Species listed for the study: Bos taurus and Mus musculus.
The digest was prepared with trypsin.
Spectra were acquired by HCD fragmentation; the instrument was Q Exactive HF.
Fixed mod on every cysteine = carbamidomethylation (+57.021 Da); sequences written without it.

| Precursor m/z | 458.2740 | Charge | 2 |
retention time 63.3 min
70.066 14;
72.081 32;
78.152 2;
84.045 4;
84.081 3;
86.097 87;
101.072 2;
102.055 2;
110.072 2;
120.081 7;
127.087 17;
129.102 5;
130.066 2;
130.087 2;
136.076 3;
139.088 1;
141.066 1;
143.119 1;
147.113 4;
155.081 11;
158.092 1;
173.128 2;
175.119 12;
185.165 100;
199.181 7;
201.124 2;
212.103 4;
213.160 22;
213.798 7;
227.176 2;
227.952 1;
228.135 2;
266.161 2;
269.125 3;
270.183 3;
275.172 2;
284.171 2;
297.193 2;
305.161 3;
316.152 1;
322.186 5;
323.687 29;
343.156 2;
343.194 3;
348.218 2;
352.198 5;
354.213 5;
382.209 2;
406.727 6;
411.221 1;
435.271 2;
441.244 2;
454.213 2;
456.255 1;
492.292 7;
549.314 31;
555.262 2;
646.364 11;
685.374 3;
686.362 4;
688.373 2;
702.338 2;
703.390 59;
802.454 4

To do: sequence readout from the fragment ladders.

The precursor ion (m/z 458.2740, charge 2+) has a neutral mass of 914.533 Da.

Start at 19.018 (water plus a proton) and follow the y series from the C-terminus:
y1 175.119: +156.101 = R
y2 322.186: +147.067 = F
y3 435.271: +113.085 = L/I
y4 492.292: +57.021 = G
y5 549.314: +57.022 = G
y6 646.364: +97.050 = P
y7 703.390: +57.026 = G
y8 802.454: +99.064 = V
Interval from the last y ion to the full peptide (MH+): 113.09 = L/I

The b ladder begins at 1.007 (a proton) and is read from the N-terminus:
b2 213.160: +212.153 = possibly L/I + V (order not shown)
b3 270.183: +57.023 = G

The matched sequence, LVGPGGIFR, has a theoretical mass of 914.534 Da. The ladders do not distinguish L from I.

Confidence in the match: confident
Fragment assignments: 70.07 P immonium, 72.08 V immonium, 86.10 L/I immonium, 120.08 F immonium, 127.09 internal-GP-CO, 155.08 internal-GP, 158.09 y1-NH3, 175.12 y1, 185.17 a2, 212.10 internal-GPG, 213.16 b2, 228.14 internal-GGI, 269.13 internal-GPGG, 270.18 b3, 305.16 y2-NH3, 322.19 y2, 323.69 y6(2+), 352.20 y7(2+), 435.27 y3, 492.29 y4, 549.31 y5, 646.36 y6, 686.36 y7-NH3, 703.39 y7, 802.45 y8